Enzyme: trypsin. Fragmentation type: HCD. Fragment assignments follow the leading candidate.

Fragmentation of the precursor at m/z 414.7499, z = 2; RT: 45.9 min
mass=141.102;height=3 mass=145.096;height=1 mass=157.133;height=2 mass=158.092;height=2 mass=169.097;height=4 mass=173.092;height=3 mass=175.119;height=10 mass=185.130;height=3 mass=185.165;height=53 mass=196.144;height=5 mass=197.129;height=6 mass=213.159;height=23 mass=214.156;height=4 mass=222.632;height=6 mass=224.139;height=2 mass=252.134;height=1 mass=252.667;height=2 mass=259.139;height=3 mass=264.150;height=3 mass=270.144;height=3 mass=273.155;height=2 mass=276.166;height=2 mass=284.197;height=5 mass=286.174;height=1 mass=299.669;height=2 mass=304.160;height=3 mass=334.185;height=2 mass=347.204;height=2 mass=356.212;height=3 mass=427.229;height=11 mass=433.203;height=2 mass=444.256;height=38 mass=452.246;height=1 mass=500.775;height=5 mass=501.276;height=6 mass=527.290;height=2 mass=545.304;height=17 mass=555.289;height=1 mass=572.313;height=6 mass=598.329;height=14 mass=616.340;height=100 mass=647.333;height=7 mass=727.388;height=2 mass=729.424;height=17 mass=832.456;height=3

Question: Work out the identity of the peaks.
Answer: y1 at 175.119, y2 at 276.166, y3 at 347.204, y4 at 444.256, y4^2 at 222.632, y5 at 545.304, y5^2 at 273.155, y6 at 616.340, y7 at 729.424, b2 at 213.159, b3 at 284.197, y1-17 at 158.092, y2-17 at 259.139, y4-17 at 427.229, y5-18 at 527.290, y5-18^2 at 264.150, y6-18 at 598.329, y6-18^2 at 299.669, y7-18^2 at 356.212, a2 at 185.165, int(PA-28) at 141.102, int(AT-28) at 145.096, int(LA-28) at 157.133, int(PA) at 169.097, int(AT) at 173.092, int(LA) at 185.130, int(ATP-18) at 252.134, int(ATP) at 270.144, int(LAT) at 286.174

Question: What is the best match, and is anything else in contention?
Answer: {"VLATPATR": "99%"}